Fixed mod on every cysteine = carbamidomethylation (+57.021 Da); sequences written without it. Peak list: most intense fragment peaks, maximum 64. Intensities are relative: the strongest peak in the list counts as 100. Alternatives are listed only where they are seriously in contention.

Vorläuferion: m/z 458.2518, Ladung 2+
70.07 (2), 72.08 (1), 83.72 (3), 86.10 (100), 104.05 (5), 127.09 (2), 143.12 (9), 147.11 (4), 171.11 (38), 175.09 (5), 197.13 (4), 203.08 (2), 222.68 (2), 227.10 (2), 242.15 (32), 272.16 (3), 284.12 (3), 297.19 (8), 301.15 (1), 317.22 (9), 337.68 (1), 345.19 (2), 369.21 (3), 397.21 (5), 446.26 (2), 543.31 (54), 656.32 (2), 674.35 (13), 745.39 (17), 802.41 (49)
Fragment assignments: 147.11 (y1), 317.22 (y3), 446.26 (y4), 543.31 (y5), 272.16 (y5 2+), 674.35 (y6), 337.68 (y6 2+), 745.39 (y7), 802.41 (y8), 171.11 (b2), 242.15 (b3), 143.12 (a2), 175.09 (internal AM-CO), 203.08 (internal AM), 227.10 (internal PE), 284.12 (internal PEG), 397.21 (internal PEGL), 70.07 (Imm-P), 86.10 (Imm-L/I), 104.05 (Imm-M)
Candidate: LGAMPEGLK
Certainty: 0.99
PTMs: none; Molecular formula: C40H70N10O12S; Monoisotopic mass: 914.4895 Da; Precursor error: -0.5 ppm; Matched intensity: 93%; Bonds covered: 7 of 8; Measured neutral mass: 914.489 Da; Order taken from the database: G7-L8

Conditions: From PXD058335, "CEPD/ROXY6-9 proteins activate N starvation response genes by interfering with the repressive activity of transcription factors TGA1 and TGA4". The sample was prepared from Arabidopsis thaliana. Experimental condition: strain: Col-0; material: root; treatment: biotin 150 µM, 1 h; extract: streptavidin pull-down of biotinylated proteins. Protein digestion was performed with trypsin. What were the spectra measured on? Q Exactive HF. Where isotope peaks gave a fragment's charge, it was converted to its singly charged m/z.